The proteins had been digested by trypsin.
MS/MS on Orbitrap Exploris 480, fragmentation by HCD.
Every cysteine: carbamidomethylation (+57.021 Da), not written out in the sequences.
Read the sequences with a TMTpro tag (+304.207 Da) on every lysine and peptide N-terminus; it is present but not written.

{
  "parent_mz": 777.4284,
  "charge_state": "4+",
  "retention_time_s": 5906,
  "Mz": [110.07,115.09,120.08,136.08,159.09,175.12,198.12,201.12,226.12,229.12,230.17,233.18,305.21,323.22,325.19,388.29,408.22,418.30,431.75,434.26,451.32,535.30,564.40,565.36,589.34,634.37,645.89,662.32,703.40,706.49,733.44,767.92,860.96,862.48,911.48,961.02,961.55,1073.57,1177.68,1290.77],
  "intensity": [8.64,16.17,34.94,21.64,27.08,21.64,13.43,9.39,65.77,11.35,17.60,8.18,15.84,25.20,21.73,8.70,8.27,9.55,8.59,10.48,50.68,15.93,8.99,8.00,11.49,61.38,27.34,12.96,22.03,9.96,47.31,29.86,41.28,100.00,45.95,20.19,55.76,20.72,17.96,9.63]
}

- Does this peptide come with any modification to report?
  No.

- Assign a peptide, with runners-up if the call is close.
  1) ETVVEVPQVTWEDIGGLEDVKR (99%)

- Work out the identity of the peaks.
  159.09 → imm. W
175.12 → y1
198.12 → int. PQ-CO
201.12 → int. TV
226.12 → int. PQ
229.12 → int. VE
305.21 → tag ion
325.19 → int. VPQ
434.26 → b1
535.30 → b2
589.34 → y8²⁺
634.37 → b3
645.89 → y9²⁺
703.40 → y10²⁺
706.49 → y3
733.44 → b4
767.92 → y11²⁺
860.96 → y12²⁺
862.48 → b5
911.48 → y13²⁺
961.02 → y14²⁺
961.55 → b6
1073.57 → y16²⁺
1177.68 → y8
1290.77 → y9

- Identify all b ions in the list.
  b1, b2, b3, b4, b5 and b6.

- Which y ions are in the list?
  y1, y3, y8, y9, y10, y11, y12, y13, y14 and y16.

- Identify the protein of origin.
  Transitional endoplasmic reticulum ATPase (VCP, P55072), residues 466 to 487.

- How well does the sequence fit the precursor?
  The deviation from the calculated m/z of 777.4284 is +0.1 ppm.